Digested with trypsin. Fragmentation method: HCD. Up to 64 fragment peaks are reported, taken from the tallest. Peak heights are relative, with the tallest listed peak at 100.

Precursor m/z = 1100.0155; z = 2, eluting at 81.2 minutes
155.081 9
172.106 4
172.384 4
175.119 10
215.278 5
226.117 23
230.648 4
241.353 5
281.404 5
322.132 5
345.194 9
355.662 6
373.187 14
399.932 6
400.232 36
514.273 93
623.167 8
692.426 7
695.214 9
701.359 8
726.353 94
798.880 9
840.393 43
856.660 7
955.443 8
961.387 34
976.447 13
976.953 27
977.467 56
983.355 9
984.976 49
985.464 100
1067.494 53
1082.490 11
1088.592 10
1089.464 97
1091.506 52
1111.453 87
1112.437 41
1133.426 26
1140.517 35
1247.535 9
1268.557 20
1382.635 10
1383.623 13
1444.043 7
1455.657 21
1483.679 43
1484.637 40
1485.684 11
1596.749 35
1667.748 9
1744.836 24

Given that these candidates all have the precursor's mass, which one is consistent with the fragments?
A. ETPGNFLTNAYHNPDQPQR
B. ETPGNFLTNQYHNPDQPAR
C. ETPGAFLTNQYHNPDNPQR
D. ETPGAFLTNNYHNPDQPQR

Chosen: C (ETPGAFLTNQYHNPDNPQR).

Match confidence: secure, 99%
Peak annotations:
155.081: internal-PG
175.119: y(1)
226.117: internal-PQ
373.187: internal-PGAF
400.232: y(3)
514.273: y(4)
726.353: y(6)
798.880: y(13)++
840.393: y(7)
976.447: y(17)-NH3++
976.953: y(17)-NH3++ isotope
977.467: y(8)
984.976: y(17)++
1091.506: p-NH3++
1140.517: y(9)
1268.557: y(10)
1382.635: y(11)
1455.657: b(13)-H2O
1483.679: y(12)
1596.749: y(13)
1667.748: b(15)-H2O